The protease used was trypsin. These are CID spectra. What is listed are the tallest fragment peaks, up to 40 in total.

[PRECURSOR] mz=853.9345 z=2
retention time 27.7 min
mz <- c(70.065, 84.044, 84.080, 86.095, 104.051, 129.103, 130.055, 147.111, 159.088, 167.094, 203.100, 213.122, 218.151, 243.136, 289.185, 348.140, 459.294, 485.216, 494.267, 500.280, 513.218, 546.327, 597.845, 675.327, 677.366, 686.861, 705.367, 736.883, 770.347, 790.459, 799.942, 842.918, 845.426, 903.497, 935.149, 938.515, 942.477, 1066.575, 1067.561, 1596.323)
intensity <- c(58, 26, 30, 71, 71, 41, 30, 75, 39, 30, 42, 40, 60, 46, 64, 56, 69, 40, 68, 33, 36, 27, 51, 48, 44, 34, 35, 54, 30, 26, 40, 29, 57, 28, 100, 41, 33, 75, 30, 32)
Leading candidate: FSMFKEFLMSGLAAK
Est. probability: 99%
Mods: none | Elemental formula: C80H123N17O20S2 | Precursor error: -1.6 ppm | Explained intensity: 50% | Bond coverage: 11 of 14 | Precursor neutral mass: 1705.854 Da | Order taken from the database: F1-S2, M3-F4, G11-L12
Labelled peaks: 84.044 E-18 immonium; 84.080 K-17 immonium; 86.095 L/I immonium; 104.051 M immonium; 129.103 y(1)-18; 147.111 y(1); 218.151 y(2); 289.185 y(3); 348.140 b(3)-18; 459.294 y(5); 513.218 b(4); 546.327 y(6); 677.366 y(7); 736.883 y(13)(2+); 770.347 b(6); 790.459 y(8); 845.426 precursor-17(2+); 1066.575 y(10)